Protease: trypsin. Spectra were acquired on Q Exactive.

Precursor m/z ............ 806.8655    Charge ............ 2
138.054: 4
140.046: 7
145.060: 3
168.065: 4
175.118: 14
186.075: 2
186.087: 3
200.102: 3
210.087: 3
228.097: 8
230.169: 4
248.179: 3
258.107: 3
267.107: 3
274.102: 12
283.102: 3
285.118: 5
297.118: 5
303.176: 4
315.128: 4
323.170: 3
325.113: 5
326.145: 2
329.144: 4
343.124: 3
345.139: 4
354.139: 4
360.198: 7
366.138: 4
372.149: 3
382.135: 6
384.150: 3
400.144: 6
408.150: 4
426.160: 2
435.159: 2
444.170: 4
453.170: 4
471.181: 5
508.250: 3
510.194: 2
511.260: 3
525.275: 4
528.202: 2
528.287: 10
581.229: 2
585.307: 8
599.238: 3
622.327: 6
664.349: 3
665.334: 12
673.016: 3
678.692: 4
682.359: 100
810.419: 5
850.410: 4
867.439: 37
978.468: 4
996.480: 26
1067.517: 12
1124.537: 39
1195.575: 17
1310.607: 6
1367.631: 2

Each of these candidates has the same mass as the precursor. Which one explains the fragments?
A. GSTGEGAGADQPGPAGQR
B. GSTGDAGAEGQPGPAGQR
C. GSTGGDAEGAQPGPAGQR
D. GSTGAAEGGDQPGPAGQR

Pick B, GSTGDAGAEGQPGPAGQR.

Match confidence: confident, 99%
Peaks accounted for: 145.060 is b2; 175.118 is y1; 186.087 is int. GQ; 200.102 is int. AGA; 228.097 is b3-H2O; 258.107 is int. GAE; 274.102 is int. TGD; 285.118 is b4-H2O; 297.118 is int. EGQ-H2O; 303.176 is y2; 315.128 is int. EGQ; 323.170 is int. PGPA; 329.144 is int. AGAE; 345.139 is int. TGDA; 360.198 is y3; 400.144 is b5-H2O; 471.181 is b6-H2O; 508.250 is int. PGPAGQ; 511.260 is y5-NH3; 528.202 is b7-H2O; 528.287 is y5; 585.307 is y6; 599.238 is b8-H2O; 665.334 is y7-NH3; 682.359 is y7; 810.419 is y8; 850.410 is y9-NH3; 867.439 is y9; 978.468 is y10-H2O; 996.480 is y10; 1067.517 is y11; 1124.537 is y12; 1195.575 is y13; 1310.607 is y14; 1367.631 is y15